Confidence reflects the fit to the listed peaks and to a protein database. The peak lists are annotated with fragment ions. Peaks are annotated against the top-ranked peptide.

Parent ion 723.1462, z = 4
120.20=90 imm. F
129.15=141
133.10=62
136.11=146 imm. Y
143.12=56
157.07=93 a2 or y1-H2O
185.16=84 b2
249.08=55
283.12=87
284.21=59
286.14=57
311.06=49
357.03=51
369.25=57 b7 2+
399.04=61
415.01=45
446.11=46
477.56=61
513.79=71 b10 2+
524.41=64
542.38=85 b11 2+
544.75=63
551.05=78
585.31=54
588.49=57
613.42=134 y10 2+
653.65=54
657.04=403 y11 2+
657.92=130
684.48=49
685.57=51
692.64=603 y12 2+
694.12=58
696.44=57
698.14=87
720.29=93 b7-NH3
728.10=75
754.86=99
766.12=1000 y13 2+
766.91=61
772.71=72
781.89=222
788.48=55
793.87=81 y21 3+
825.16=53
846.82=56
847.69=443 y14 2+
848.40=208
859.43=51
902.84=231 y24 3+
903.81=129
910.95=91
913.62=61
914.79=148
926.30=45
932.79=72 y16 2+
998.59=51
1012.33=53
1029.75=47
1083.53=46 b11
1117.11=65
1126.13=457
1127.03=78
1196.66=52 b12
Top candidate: LAVDLKPMSAGLYFASGAWIWPALRR, probability 99%
PTMs: none | Error: +1.2 ppm | Intensity explained: 50% | Bonds covered: 10 of 25 | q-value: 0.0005 | Precursor neutral mass: 2888.556 Da

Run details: The biological source of the sample is Methylorubrum extorquens PA1. Recorded for this sample: strain: PA1; material: bacterial cells. The proteins were cleaved with trypsin. Fragmentation: HCD; instrument: Orbitrap Fusion. Fragments were measured at unit resolution, so match them within 0.5 m/z.